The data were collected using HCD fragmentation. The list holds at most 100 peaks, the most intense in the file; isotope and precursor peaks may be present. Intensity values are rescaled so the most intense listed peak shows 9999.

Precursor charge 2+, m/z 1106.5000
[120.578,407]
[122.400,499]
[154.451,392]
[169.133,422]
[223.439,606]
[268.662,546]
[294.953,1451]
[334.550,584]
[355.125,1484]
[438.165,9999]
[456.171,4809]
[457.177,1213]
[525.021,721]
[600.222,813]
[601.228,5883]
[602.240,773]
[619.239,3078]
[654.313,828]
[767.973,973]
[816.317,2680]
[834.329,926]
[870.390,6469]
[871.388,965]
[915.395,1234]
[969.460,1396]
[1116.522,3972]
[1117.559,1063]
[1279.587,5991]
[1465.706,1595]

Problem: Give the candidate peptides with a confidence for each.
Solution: [Gln->pyro-Glu]-QDQTYQSVYFVSESFSDAK
Confidence in the match: 99%
Competing matches: nothing close

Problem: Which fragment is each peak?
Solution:
ion	m/z
b3+	355.125
b4-H2O+	438.165
b4+	456.171
b4+ iso1	457.177
b5-H2O+	601.228
b5+	619.239
y6+	654.313
b7-H2O+	816.317
b7+	834.329
y8+	870.390
y8+ iso1	871.388
b8-H2O+	915.395
y9+	969.460
y10+	1116.522
y11+	1279.587
y13+	1465.706

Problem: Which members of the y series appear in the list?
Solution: y6, y8, y9, y10, y11 and y13.